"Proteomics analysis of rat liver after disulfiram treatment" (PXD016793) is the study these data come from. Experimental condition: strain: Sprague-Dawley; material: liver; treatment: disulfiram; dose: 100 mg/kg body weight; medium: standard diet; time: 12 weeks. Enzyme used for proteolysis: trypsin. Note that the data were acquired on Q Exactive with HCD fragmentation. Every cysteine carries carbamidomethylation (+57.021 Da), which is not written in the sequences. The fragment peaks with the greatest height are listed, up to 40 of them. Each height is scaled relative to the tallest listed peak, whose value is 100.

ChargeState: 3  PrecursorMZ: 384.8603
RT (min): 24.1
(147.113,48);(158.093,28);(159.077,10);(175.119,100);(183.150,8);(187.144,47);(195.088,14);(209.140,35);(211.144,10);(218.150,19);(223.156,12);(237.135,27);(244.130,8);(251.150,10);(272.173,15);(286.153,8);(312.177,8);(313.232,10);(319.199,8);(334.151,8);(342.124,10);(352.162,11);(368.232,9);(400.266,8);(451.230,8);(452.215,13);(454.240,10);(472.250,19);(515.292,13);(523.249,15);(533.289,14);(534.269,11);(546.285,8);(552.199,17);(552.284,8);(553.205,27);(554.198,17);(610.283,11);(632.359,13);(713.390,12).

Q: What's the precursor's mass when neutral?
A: It is 1151.559 Da, since (m/z − 1.00728) × 3 gives that value.

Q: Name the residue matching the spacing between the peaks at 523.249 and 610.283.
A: The distance between the peaks is 87.034, which fits the residue mass of serine (S), 87.032.

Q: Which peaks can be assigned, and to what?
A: y1 at 147.113; y2 at 218.150; y4 at 452.215; y5 at 523.249; y6 at 610.283; b4 at 472.250; y6-CH4SO at 546.285; b4-H2O at 454.240

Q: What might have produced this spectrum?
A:
  RLDSASASM(+15.99)AK: 99%
Another precursor seems to contribute: HVDVTAK (2+), giving b2 at 237.135; y3 at 319.199; b3 at 352.162; b4 at 451.230; y5 at 533.289; y6 at 632.359